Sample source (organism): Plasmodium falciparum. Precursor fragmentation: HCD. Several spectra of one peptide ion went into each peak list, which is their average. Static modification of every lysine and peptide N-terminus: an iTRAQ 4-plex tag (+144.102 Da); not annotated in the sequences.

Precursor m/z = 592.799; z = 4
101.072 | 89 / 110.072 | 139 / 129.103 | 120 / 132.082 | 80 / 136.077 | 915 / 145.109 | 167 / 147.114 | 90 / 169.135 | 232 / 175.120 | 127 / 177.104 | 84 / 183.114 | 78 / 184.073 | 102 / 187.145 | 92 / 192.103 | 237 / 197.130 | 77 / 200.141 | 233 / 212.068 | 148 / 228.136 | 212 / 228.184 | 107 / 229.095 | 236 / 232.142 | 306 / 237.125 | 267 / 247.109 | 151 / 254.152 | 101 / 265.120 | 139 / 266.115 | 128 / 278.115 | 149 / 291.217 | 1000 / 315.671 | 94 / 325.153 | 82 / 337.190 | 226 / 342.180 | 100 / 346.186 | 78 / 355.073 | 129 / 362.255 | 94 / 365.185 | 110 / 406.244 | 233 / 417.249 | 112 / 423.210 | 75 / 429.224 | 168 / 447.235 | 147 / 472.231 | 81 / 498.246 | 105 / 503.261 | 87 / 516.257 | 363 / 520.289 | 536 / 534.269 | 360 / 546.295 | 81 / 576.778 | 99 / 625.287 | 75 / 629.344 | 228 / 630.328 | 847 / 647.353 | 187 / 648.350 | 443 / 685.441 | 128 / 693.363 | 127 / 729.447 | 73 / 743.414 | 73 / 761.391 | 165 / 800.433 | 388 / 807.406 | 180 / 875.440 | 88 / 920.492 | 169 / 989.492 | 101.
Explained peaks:
291.22: y1
406.24: y2
520.29: y3
648.35: y4
232.14: b1
346.19: b2
447.24: b3
534.27: b4
647.35: b5
761.39: b6
875.44: b7
989.49: b8
503.26: y3-NH3
315.67: y4-H2O++
429.22: b3-H2O
516.26: b4-H2O
629.34: b5-H2O
630.33: b5-NH3
200.14: int IN-CO
228.14: int IN
229.10: int NN
278.12: int NY
342.18: int INN
101.07: imm. Q
136.08: imm. Y
145.11: tag ion
Sequences that fit:
1. SNTSINNNYNINNIQNDK [confident]
Calculated mass: 2367.1658 Da | Explained intensity: 61% | Stretches of unproven order: Y9-I14